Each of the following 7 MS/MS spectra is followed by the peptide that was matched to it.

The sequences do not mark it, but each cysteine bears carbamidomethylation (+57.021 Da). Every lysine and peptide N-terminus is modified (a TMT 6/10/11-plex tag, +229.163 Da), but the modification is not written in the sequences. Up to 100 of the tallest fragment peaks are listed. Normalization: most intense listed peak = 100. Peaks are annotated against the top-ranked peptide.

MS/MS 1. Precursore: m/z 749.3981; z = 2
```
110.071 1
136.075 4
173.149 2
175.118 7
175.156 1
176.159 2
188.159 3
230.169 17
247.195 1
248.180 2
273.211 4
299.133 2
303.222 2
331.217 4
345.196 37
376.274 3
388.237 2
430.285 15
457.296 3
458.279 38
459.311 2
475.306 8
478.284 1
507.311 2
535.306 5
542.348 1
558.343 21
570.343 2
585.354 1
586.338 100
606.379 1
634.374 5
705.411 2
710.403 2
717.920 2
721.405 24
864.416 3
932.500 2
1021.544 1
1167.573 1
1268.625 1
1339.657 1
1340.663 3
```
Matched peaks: 175.118 is y1; 864.416 is y7; 1167.573 is y10; 331.217 is b1; 388.237 is b2; 535.306 is b3; 634.374 is b4; 932.500 is b7; 303.222 is a1; 507.311 is a3; 606.379 is a4; 136.075 is imm. Y; 230.169 is tag ion
Best hit: TGFVPSNYVER
Confidence: 0.90
Intensity explained: 16%
Cleavages seen: 6 of 10
Neutral mass: 1496.782 Da

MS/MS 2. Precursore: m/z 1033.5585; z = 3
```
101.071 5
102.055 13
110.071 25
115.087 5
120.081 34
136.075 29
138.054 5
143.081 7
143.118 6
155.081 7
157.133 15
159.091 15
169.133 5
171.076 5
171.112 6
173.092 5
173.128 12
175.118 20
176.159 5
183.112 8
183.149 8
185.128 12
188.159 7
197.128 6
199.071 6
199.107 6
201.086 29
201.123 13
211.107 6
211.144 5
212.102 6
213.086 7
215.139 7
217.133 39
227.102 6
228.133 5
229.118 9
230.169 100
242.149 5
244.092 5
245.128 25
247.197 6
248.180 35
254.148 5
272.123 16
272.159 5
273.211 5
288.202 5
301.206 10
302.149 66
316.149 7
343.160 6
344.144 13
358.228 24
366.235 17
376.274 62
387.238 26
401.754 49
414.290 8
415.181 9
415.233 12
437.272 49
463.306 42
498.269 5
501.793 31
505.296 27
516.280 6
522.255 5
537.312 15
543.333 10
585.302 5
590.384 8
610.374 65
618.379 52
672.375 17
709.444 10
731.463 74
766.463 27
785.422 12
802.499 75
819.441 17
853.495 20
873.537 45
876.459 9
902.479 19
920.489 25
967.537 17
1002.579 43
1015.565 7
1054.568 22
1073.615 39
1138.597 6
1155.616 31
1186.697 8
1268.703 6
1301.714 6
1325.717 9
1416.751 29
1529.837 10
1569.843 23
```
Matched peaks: 376.274 is y1; 463.306 is y2; 610.374 is y3; 709.444 is y4; 766.463 is y5; 853.495 is y6; 967.537 is y7; 1054.568 is y8; 1155.616 is y9; 1268.703 is y10; 1325.717 is y11; 1569.843 is y13; 785.422 is y13²⁺; 358.228 is b1; 505.296 is b2; 618.379 is b3; 731.463 is b4; 802.499 is b5; 873.537 is b6; 1002.579 is b7; 1073.615 is b8; 1186.697 is b9; 1301.714 is b10; 1416.751 is b11; 1529.837 is b12; 1138.597 is y9-NH3; 590.384 is a3; 115.087 is int. AA-CO; 143.081 is int. AA; 143.118 is int. GI-CO; 157.133 is int. LA-CO; 171.112 is int. GI; 173.092 is int. AE-CO; 183.149 is int. IP-CO; 185.128 is int. LA; 197.128 is int. IT-H2O; 201.086 is int. AE; 201.123 is int. ID-CO; 211.144 is int. IP; 215.139 is int. IT; 217.133 is int. PF-CO; 229.118 is int. ID; 245.128 is int. PF; 254.148 is int. GIT-H2O; 272.123 is int. AAE; 272.159 is int. GIT; 302.149 is int. PFG; 343.160 is int. AAEA; 344.144 is int. IDD; 415.181 is int. AIDD; 415.233 is int. IPFG; 516.280 is int. PFGIT; 101.071 is imm. Q; 102.055 is imm. E; 120.081 is imm. F; 230.169 is tag ion
Best hit: QFLLAAEAIDDIPFGITSNSGVFSK
Confidence: 0.99
Intensity explained: 69%
Cleavages seen: 23 of 24
Neutral mass: 3097.654 Da

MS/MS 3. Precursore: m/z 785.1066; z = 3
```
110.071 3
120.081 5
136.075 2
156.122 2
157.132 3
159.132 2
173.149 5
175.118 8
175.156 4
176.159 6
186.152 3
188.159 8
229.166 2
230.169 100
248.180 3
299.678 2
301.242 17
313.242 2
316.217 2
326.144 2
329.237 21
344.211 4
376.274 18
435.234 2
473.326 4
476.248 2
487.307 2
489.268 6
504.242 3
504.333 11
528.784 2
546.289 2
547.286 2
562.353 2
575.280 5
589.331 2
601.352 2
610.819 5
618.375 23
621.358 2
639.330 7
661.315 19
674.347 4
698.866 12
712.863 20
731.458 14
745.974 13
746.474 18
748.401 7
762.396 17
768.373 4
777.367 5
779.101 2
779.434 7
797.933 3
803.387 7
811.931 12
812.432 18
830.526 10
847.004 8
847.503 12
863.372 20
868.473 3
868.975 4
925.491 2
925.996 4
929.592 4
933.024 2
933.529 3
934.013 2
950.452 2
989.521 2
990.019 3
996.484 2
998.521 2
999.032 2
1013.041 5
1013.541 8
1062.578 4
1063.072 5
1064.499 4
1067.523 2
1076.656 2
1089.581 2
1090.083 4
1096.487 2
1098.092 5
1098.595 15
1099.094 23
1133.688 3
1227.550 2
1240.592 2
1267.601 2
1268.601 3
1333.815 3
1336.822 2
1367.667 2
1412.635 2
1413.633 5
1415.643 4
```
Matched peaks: 376.274 is y1; 504.333 is y2; 618.375 is y3; 731.458 is y4; 830.526 is y5; 929.592 is y6; 1076.656 is y7; 1133.688 is y8; 745.974 is y9²⁺; 847.004 is y11²⁺; 933.024 is y13²⁺; 1013.041 is y14²⁺; 329.237 is b1; 489.268 is b2; 546.289 is b3; 661.315 is b4; 863.372 is b6; 610.819 is b7²⁺; 639.330 is b8²⁺; 712.863 is b9²⁺; 762.396 is b10²⁺; 811.931 is b11²⁺; 868.473 is b12²⁺; 925.491 is b13²⁺; 989.521 is b14²⁺; 487.307 is y2-NH3; 601.352 is y3-NH3; 301.242 is a1; 779.101 is parent-H2O³⁺; 779.434 is parent-NH3³⁺; 562.353 is int. KGF; 120.081 is imm. F; 230.169 is tag ion; 746.474 is y9²⁺ M+1; 812.432 is b11²⁺ M+1; 847.503 is y11²⁺ M+1; 868.975 is b12²⁺ M+1; 925.996 is b13²⁺ M+1; 933.529 is y13²⁺ M+1; 990.019 is b14²⁺ M+1; 1013.541 is y14²⁺ M+1
Best hit: VCGDSDKGFVVINQK
Confidence: 0.99
Intensity explained: 67%
Cleavages seen: 13 of 14
Neutral mass: 2352.298 Da

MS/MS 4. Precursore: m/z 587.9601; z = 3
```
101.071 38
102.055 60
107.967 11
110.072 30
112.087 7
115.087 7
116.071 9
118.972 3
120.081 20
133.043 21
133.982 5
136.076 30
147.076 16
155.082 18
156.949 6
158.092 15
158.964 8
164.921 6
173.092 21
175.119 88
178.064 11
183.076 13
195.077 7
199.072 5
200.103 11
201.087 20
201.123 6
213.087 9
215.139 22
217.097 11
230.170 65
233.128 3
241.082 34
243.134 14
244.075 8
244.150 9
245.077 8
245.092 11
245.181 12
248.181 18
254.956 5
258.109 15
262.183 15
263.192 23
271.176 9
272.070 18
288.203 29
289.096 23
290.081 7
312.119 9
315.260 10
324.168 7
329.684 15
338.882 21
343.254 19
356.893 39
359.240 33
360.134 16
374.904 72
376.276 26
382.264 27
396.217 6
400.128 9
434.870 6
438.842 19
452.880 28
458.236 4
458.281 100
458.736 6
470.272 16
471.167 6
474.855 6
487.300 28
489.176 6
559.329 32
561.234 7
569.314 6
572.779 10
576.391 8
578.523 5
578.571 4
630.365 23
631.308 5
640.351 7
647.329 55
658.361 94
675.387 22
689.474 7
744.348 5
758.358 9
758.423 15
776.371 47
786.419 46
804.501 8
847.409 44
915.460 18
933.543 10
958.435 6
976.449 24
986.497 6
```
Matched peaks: 175.119 is y1; 288.203 is y2; 359.240 is y3; 487.300 is y4; 244.150 is y4²⁺; 647.329 is y5; 324.168 is y5²⁺; 776.371 is y6; 847.409 is y7; 976.449 is y8; 343.254 is b1; 458.281 is b2; 658.361 is b4; 786.419 is b5; 915.460 is b6; 986.497 is b7; 158.092 is y1-NH3; 271.176 is y2-NH3; 470.272 is y4-NH3; 758.358 is y6-H2O; 958.435 is y8-H2O; 569.314 is b3-H2O; 640.351 is b4-H2O; 315.260 is a1; 559.329 is a3; 630.365 is a4; 758.423 is a5; 360.134 is int. CQA; 489.176 is int. AECQ; 101.071 is imm. Q; 102.055 is imm. E; 112.087 is imm. R-NH3; 133.043 is imm. C(cam); 230.170 is tag ion
Best hit: LDEAQEAECQALR
Confidence: 0.99
Intensity explained: 53%
Cleavages seen: 11 of 12
Neutral mass: 1760.858 Da

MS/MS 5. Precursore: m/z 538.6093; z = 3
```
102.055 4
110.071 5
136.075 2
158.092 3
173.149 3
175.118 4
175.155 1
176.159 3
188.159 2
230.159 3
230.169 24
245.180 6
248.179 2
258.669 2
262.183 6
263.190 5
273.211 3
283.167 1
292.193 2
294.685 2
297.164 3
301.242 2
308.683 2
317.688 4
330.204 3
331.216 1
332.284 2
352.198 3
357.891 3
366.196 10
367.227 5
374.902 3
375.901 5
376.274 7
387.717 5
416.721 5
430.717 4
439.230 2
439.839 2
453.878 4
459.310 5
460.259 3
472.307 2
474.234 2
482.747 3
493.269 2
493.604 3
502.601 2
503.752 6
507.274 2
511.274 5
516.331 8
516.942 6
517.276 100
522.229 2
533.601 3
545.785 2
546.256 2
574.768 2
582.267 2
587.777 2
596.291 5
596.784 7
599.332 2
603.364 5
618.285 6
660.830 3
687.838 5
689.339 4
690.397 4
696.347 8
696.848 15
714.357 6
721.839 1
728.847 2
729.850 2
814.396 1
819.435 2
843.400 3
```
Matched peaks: 376.274 is y1; 331.216 is b1; 460.259 is b2; 308.683 is b3²⁺; 366.196 is b4²⁺; 430.717 is b5²⁺; 474.234 is b6²⁺; 546.256 is b8²⁺; 459.310 is y2-CH4SO; 516.331 is y3-CH4SO; 603.364 is y4-CH4SO; 690.397 is y5-CH4SO; 819.435 is y6-CH4SO; 599.332 is b3-NH3; 714.357 is b4-NH3; 843.400 is b5-NH3; 517.276 is parent-CH4SO³⁺; 102.055 is imm. E; 230.169 is tag ion
Best hit: TERDESSGM[Oxidation]K
Confidence: 0.90
Intensity explained: 48%
Cleavages seen: 8 of 9
Neutral mass: 1612.806 Da

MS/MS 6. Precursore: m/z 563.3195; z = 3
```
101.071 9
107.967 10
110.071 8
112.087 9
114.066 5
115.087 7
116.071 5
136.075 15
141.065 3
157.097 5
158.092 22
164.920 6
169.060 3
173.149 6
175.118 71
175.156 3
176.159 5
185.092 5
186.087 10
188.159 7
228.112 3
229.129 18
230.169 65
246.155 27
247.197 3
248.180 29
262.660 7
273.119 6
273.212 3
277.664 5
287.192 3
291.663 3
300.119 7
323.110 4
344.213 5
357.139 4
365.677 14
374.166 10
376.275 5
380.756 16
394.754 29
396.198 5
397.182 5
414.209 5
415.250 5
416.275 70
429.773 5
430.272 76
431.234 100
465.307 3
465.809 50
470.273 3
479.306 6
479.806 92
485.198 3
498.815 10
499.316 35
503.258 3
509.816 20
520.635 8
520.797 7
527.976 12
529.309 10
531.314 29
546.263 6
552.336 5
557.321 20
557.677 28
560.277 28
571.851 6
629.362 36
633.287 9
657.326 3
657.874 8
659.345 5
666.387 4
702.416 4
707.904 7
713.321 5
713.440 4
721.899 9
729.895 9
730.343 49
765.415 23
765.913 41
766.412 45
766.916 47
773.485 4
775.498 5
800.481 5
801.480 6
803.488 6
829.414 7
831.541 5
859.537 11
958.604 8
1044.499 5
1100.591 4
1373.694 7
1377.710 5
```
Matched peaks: 175.118 is y1; 246.155 is y2; 431.234 is y4; 546.263 is y5; 633.287 is y6; 730.343 is y7; 365.677 is y7²⁺; 829.414 is y8; 1044.499 is y11; 287.192 is b1; 394.754 is b4²⁺; 859.537 is b5; 430.272 is b5²⁺; 958.604 is b6; 479.806 is b6²⁺; 571.851 is b8²⁺; 629.362 is b9²⁺; 657.874 is b10²⁺; 721.899 is b11²⁺; 158.092 is y1-NH3; 229.129 is y2-NH3; 414.209 is y4-NH3; 713.321 is y7-NH3; 831.541 is a5; 557.321 is parent-H2O³⁺; 157.097 is int. PS-CO; 185.092 is int. PS; 186.087 is int. GQ; 300.119 is int. PSD; 357.139 is int. PSDG; 485.198 is int. PSDGQ; 101.071 is imm. Q; 112.087 is imm. R-NH3; 230.169 is tag ion
Best hit: GKGSAVPSDGQAR
Confidence: 0.99
Intensity explained: 50%
Cleavages seen: 11 of 12
Neutral mass: 1686.937 Da

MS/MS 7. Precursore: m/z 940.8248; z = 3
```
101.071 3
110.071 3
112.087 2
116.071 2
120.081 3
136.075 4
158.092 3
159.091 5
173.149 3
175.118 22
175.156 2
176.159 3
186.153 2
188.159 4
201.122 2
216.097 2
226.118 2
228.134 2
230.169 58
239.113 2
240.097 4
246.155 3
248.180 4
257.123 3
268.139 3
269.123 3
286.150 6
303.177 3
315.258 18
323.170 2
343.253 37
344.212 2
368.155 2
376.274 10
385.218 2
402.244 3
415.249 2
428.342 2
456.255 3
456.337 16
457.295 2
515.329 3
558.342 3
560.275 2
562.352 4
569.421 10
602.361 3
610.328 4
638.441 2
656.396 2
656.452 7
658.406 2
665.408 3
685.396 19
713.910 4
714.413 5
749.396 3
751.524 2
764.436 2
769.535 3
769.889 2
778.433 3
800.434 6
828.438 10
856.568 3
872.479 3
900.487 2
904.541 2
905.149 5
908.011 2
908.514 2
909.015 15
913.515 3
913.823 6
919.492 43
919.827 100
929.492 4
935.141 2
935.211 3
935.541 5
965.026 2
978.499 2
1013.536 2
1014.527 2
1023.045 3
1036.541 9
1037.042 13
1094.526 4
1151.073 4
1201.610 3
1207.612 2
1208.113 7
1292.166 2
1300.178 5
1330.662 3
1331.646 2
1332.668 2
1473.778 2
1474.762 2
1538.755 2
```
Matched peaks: 175.118 is y1; 303.177 is y2; 402.244 is y3; 515.329 is y4; 602.361 is y5; 749.396 is y6; 343.253 is b1; 456.337 is b2; 569.421 is b3; 656.452 is b4; 769.535 is b5; 856.568 is b6; 656.396 is b10²⁺; 713.910 is b11²⁺; 778.433 is b12²⁺; 872.479 is b14²⁺; 929.492 is b15²⁺; 1036.541 is b17²⁺; 158.092 is y1-NH3; 286.150 is y2-NH3; 385.218 is y3-NH3; 685.396 is y6-CH4SO; 1013.536 is y9-CH4SO; 1330.662 is y12-CH4SO; 638.441 is b4-H2O; 751.524 is b5-H2O; 1201.610 is b20-NH3²⁺; 315.258 is a1; 428.342 is a2; 919.492 is parent-CH4SO³⁺; 101.071 is imm. Q; 112.087 is imm. R-NH3; 230.169 is tag ion; 714.413 is b11²⁺ M+1; 919.827 is parent-CH4SO³⁺ M+1; 1037.042 is b17²⁺ M+1
Best hit: LLISLSQGNRDESTNVDM[Oxidation]SLVQR
Confidence: 0.99
Intensity explained: 67%
Cleavages seen: 17 of 22
Neutral mass: 2819.453 Da

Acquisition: Source organism: Mus musculus. The sample: material: CD4+ T cell blasts; extract: streptavidin affinity purification; mixed: p110δ-AviTag vs control pull-down, unstimulated vs TCR-stimulated. Protease used: trypsin. Spectra from Q Exactive Plus, fragmentation method HCD.